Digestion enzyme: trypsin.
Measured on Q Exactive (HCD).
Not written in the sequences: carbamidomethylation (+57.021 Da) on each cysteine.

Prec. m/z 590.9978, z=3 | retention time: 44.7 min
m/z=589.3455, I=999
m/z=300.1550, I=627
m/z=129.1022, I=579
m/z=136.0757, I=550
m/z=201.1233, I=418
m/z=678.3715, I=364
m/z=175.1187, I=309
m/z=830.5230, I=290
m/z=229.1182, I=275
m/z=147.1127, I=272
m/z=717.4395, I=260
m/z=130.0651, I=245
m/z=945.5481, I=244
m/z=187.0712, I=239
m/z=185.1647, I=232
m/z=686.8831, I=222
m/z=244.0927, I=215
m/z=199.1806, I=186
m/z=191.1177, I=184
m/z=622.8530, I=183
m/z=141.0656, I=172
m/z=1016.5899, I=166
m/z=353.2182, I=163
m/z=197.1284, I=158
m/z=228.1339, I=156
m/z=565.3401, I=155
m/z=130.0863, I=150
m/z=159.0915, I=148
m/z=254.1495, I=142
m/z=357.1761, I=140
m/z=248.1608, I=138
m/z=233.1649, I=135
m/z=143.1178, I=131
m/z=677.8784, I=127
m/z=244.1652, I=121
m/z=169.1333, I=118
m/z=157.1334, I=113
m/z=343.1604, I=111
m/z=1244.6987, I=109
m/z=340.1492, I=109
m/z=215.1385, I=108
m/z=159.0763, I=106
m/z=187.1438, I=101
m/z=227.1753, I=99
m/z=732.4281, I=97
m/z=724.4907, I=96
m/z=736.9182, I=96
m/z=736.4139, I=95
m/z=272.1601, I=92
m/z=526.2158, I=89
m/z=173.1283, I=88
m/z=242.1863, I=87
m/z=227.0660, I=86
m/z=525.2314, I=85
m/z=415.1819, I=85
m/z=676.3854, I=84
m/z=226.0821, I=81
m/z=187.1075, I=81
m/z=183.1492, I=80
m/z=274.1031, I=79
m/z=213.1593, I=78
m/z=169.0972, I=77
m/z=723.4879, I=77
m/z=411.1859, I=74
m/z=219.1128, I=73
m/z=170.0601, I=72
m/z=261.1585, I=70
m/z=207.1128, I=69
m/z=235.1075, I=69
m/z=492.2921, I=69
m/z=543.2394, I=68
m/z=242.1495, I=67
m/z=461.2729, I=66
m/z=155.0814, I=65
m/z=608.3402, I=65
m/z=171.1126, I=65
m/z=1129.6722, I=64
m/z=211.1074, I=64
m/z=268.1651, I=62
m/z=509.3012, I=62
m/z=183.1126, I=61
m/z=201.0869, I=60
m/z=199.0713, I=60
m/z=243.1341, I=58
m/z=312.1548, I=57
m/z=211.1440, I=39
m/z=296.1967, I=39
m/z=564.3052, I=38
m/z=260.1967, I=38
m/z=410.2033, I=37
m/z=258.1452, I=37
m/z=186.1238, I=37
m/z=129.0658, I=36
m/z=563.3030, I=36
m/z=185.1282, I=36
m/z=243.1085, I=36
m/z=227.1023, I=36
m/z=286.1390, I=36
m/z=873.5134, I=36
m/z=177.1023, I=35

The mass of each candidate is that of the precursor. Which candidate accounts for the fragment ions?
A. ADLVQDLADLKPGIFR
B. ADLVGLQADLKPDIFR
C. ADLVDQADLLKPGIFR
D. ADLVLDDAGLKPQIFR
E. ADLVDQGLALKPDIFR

A, sequence ADLVQDLADLKPGIFR. Count the b and y ions that match: 15 for A, 5 for B, 11 for C, 5 for D and 7 for E.

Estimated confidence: near certain, 99%
Annotation: 175.1187 is y1 +R, 492.2921 is y4 +GIF, 589.3455 is y5 +P, 717.4395 is y6 +K, 830.5230 is y7 +L, 945.5481 is y8 +D, 1016.5899 is y9 +A, 1129.6722 is y10 +L, 565.3401 is y10^2, 1244.6987 is y11 +D, 622.8530 is y11^2, 686.8831 is y12^2 +Q, 736.4139 is y13^2 +V, 187.0712 is b2 +AD, 300.1550 is b3 +L, 677.8784 is y12-18^2, 678.3715 is y12-17^2, 159.0763 is a2, 272.1601 is a3, 268.1651 is int(PGI), 343.1604 is int(VQD), 357.1761 is int(QDL), 415.1819 is int(DLAD), 736.9182 is y13^2 iso1